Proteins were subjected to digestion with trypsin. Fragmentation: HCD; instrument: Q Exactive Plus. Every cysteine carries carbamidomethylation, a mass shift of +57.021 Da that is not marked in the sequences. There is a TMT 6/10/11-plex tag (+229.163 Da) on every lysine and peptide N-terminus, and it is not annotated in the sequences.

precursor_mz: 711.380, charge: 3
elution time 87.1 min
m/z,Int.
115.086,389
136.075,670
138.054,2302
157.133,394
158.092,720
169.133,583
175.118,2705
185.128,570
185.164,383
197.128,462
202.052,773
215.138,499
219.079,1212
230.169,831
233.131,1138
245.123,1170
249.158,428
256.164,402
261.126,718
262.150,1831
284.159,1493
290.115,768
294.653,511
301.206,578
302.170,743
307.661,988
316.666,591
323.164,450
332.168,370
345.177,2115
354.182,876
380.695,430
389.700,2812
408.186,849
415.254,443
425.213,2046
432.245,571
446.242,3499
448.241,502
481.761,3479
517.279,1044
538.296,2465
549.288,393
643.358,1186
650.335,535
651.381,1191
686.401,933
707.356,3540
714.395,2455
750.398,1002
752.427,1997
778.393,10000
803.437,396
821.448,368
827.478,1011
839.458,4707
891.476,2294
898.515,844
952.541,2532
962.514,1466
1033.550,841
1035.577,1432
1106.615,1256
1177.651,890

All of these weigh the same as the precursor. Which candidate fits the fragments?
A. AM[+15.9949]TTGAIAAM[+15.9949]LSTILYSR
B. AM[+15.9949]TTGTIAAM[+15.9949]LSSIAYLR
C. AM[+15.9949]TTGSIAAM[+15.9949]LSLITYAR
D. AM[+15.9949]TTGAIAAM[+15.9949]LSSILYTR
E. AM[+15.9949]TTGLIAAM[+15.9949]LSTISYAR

A fits best.

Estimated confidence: 0.99
Ion assignments: immonium Y 136.075, int AI-28 157.133, y1-17 158.092, y1 175.118, int AI 185.128, int TI-18 197.128, int TI 215.138, int AM[+15.9949] 219.079, cleaved tag 230.169, int M[+15.9949]L-28 233.131, y2-17 245.123, int AIA 256.164, int M[+15.9949]L 261.126, y2 262.150, int LST-18 284.159, int AAM[+15.9949] 290.115, b1 301.206, int LST 302.170, y3-17 408.186, int LSTI 415.254, y3 425.213, b2 448.241, y4 538.296, b3 549.288, b5-64 643.358, b4 650.335, y5 651.381, b5 707.356, b6-64 714.395, a6 750.398, y6 752.427, b6 778.393, y7-18 821.448, b7-64 827.478, y7 839.458, b7 891.476, b8-64 898.515, y8 952.541, b8 962.514, b9 1033.550, y9-64 1035.577, y10-64 1106.615, y11-64 1177.651